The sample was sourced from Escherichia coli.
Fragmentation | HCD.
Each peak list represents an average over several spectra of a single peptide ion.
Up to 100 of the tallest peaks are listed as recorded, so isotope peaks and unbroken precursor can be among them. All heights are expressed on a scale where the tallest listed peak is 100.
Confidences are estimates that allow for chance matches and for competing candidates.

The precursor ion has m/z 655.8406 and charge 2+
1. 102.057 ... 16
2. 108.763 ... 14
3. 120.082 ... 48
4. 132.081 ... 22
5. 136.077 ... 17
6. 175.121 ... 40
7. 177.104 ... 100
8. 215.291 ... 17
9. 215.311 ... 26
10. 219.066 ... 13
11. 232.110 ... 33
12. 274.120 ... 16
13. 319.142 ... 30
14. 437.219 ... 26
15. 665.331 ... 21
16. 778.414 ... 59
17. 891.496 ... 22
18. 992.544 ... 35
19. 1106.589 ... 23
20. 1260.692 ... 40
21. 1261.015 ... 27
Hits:
* (+57.02)-FNTILIDFDR - 0.99
Molecular formula: C60H91N15O18
Share of listed intensity explained: 63%
Bond coverage: 7 of 9
Taxon: Escherichia coli
Stretches of unproven order: I6-D7, F8-D9
Ion assignments:
175.121  y1
437.219  y3
665.331  y5
778.414  y6
891.496  y7
992.544  y8
1106.589  y9
319.142  b2
177.104  a1
120.082  Imm-F